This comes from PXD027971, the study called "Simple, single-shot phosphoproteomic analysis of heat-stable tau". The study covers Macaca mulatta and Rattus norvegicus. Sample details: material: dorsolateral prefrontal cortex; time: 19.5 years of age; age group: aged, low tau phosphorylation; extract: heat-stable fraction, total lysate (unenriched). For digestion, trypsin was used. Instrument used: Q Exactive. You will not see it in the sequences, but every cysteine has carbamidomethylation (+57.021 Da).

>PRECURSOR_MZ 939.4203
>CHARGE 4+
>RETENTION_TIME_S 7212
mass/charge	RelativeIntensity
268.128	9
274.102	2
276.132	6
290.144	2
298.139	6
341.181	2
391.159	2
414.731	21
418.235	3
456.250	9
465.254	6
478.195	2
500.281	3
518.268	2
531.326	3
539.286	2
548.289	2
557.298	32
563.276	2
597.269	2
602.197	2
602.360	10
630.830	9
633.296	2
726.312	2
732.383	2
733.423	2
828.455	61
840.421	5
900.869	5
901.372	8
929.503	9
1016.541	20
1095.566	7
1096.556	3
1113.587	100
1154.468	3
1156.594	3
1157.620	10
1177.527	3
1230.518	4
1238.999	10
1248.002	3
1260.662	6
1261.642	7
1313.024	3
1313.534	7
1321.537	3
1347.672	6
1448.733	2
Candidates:
1) GFADSLEQTNHEKDSESSNDDTSFPSTPEAIKDR (good, 90%)
Modifications: none; Monoisotopic mass: 3753.6514 Da; Bonds covered: 14 of 33; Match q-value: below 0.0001; Precursor neutral mass: 3753.652 Da; Residues whose order the peaks leave open: G1-A3, L6-D21, P28-E29, D33-R34
Fragment assignments: 274.102 = int(ADS) | 276.132 = b(3) | 290.144 = y(2) | 298.139 = int(PEA) | 391.159 = b(4) | 414.731 = y(7)++ | 418.235 = y(3) | 456.250 = y(8)-H2O++ | 465.254 = y(8)++ | 478.195 = b(5) | 531.326 = y(4) | 548.289 = y(10)-H2O++ | 557.298 = y(10)++ | 602.360 = y(5) | 630.830 = y(11)++ | 828.455 = y(7) | 929.503 = y(8) | 1016.541 = y(9) | 1095.566 = y(10)-H2O | 1096.556 = y(10)-NH3 | 1113.587 = y(10) | 1238.999 = b(23)-H2O++ | 1248.002 = b(23)++ | 1260.662 = y(11) | 1313.024 = b(24)-NH3++ | 1313.534 = b(24)-NH3++ isotope | 1321.537 = b(24)++ | 1347.672 = y(12) | 1448.733 = y(13)